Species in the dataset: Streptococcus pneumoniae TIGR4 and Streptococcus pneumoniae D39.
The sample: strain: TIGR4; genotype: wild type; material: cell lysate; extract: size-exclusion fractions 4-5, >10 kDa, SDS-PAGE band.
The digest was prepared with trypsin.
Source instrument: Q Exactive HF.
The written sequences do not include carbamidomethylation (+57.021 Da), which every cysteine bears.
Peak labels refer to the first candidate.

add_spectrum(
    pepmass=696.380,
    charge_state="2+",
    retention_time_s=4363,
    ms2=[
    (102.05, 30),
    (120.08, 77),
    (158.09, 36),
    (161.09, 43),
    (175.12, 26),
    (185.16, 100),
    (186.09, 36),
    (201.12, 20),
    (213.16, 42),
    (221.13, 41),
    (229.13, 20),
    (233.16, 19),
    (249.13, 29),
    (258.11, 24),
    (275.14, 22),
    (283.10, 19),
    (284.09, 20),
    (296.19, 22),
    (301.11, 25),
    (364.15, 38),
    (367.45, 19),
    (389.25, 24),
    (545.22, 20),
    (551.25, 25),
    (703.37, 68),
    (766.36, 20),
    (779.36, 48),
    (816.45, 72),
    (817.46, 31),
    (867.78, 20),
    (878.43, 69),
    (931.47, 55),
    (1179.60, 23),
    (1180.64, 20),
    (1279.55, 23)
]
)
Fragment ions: 175.12 y1 +R, 389.25 y3 +TI, 703.37 y7, 816.45 y8 +L, 931.47 y9 +D, 1179.60 y11 +TF, 213.16 b2 +IV, 158.09 y1-17, 296.19 b3-18, 185.16 a2, 201.12 internal VT, 364.15 internal TFD, 120.08 Imm-F
First choice: IVTFDLGAADTIR
Match confidence: 99%
Mods: none
Chemical formula: C62H102N16O20
Monoisotopic mass: 1390.7456 Da
Share of listed intensity explained: 49%
Cleavages seen: 6 of 12
Protein's organism: Streptococcus pneumoniae
Neutral mass: 1390.745 Da